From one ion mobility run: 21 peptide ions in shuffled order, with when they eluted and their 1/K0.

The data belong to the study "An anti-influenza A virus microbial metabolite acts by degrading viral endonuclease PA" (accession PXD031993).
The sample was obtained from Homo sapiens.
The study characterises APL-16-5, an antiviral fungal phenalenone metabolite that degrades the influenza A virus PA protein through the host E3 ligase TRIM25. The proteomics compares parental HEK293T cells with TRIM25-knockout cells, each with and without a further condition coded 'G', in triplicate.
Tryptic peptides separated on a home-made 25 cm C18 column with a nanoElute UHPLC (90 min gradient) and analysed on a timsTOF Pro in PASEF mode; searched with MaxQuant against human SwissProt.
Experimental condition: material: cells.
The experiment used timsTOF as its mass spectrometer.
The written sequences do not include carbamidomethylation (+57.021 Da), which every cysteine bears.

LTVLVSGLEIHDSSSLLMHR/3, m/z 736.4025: 63.6 min, 1/K0 1.039
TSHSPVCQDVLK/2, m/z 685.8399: 16.8 min, 1/K0 0.985
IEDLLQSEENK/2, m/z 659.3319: 32.1 min, 1/K0 0.954
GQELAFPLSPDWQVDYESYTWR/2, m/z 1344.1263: 84.4 min, 1/K0 1.350
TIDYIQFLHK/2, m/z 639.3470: 53.6 min, 1/K0 0.954
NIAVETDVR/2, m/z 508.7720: 21.5 min, 1/K0 0.866
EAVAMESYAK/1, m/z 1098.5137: 20.2 min, 1/K0 1.242
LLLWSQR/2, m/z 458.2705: 48.8 min, 1/K0 0.827
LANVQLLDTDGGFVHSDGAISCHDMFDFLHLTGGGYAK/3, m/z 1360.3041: 80.1 min, 1/K0 1.262
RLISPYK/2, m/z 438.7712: 12.7 min, 1/K0 0.812
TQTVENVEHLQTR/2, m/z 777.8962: 17.3 min, 1/K0 1.068
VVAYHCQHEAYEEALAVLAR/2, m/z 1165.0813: 53.8 min, 1/K0 1.308
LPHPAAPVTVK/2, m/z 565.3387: 22.5 min, 1/K0 0.907
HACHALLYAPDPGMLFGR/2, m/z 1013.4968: 61.9 min, 1/K0 1.204
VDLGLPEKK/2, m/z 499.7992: 23.5 min, 1/K0 0.863
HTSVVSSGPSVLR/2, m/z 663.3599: 20.2 min, 1/K0 0.957
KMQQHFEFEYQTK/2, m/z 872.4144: 24.3 min, 1/K0 1.102
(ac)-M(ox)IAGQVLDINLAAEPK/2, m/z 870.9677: 56.7 min, 1/K0 1.147
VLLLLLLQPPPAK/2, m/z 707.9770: 86.4 min, 1/K0 1.042
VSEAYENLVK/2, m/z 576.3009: 30.5 min, 1/K0 0.905
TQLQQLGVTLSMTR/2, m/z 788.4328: 57.7 min, 1/K0 1.059